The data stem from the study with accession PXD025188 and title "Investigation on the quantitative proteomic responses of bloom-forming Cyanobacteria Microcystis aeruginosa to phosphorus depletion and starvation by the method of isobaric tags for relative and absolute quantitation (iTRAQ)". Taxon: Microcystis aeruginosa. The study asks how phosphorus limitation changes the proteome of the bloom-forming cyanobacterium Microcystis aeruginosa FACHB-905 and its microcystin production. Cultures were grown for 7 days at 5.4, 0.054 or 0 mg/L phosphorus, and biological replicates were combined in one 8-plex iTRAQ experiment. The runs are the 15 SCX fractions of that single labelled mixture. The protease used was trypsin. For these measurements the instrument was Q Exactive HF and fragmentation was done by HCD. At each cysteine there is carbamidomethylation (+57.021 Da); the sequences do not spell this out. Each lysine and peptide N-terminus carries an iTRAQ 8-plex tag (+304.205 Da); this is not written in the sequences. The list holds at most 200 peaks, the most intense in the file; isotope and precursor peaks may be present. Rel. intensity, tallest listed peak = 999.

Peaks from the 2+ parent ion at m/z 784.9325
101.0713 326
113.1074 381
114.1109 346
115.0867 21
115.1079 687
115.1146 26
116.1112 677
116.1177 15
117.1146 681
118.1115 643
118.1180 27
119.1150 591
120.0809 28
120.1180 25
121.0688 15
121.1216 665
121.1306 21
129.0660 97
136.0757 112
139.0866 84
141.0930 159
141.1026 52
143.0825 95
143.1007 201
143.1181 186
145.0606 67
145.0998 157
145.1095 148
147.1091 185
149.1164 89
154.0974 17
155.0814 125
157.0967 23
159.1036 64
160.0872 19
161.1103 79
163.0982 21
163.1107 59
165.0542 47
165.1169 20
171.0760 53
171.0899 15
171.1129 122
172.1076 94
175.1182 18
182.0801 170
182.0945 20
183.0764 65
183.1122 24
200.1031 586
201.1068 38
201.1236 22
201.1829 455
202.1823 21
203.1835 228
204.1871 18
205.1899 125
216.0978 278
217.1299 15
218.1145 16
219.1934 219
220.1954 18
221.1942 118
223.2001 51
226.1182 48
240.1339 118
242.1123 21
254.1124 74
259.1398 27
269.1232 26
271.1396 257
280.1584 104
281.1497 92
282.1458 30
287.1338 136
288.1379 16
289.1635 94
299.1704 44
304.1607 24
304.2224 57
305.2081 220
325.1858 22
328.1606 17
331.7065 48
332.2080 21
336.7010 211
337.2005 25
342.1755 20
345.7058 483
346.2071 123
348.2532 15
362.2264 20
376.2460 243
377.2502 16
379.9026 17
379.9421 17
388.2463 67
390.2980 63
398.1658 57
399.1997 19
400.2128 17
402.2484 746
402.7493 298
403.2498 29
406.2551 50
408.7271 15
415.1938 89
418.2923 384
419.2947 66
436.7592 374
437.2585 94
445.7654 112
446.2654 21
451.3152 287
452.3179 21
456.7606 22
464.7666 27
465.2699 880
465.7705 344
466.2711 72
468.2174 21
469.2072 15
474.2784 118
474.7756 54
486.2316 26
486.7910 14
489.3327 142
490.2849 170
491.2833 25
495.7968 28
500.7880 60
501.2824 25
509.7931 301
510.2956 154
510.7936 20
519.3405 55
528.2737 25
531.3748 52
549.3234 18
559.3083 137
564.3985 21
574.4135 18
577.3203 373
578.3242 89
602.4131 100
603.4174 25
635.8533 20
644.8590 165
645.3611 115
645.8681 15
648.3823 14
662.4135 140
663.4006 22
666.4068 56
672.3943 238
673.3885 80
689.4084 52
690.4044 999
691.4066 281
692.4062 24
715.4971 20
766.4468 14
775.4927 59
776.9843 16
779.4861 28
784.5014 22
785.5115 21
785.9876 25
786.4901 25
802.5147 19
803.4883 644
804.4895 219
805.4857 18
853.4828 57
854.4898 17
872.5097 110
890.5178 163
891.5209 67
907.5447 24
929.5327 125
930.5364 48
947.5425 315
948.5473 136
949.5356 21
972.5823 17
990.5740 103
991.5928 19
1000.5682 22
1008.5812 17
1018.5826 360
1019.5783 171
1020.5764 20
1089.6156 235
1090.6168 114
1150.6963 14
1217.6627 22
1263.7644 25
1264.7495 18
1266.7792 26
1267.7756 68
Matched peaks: 101.0713: immonium Q, 113.1074: reporter ion, 114.1109: reporter ion, 115.1079: reporter ion, 115.1146: reporter ion, 116.1112: reporter ion, 116.1177: reporter ion, 117.1146: reporter ion, 118.1115: reporter ion, 118.1180: reporter ion, 119.1150: reporter ion, 120.1180: reporter ion, 121.1216: reporter ion, 136.0757: immonium Y, 182.0801: y1, 200.1031: int. GAA, 201.1068: int. GAA iso1, 216.0978: int. SGA, 271.1396: int. AAQ, 281.1497: y2, 287.1338: int. SGAA, 288.1379: int. SGAA iso1, 299.1704: int. QAV, 305.2081: whole tag, 328.1606: int. GAAQ, 342.1755: int. AAQA, 348.2532: a1, 376.2460: b1, 377.2502: b1 iso1, 490.2849: b2, 549.3234: a3, 559.3083: b3-H2O, 577.3203: b3, 578.3242: b3 iso1, 662.4135: a4, 672.3943: b4-H2O, 690.4044: b4, 691.4066: b4 iso1, 692.4062: b4 iso2, 775.4927: a5, 803.4883: b5, 804.4895: b5 iso1, 805.4857: b5 iso2, 872.5097: b6-H2O, 890.5178: b6, 891.5209: b6 iso1, 929.5327: b7-H2O, 930.5364: b7-H2O iso1, 947.5425: b7, 948.5473: b7 iso1, 1000.5682: b8-H2O, 1018.5826: b8, 1019.5783: b8 iso1, 1020.5764: b8 iso2, 1089.6156: b9, 1090.6168: b9 iso1, 1217.6627: b10
Suggested sequence: ANSLISGAAQAVY
Confidence: 99%
Calculated mass: 1567.8513 Da | Explained intensity: 51% | Bond coverage: 12 of 12 | From protein: Phycocyanin alpha subunit (cpcA1, B0JHB6) | Organism: Microcystis aeruginosa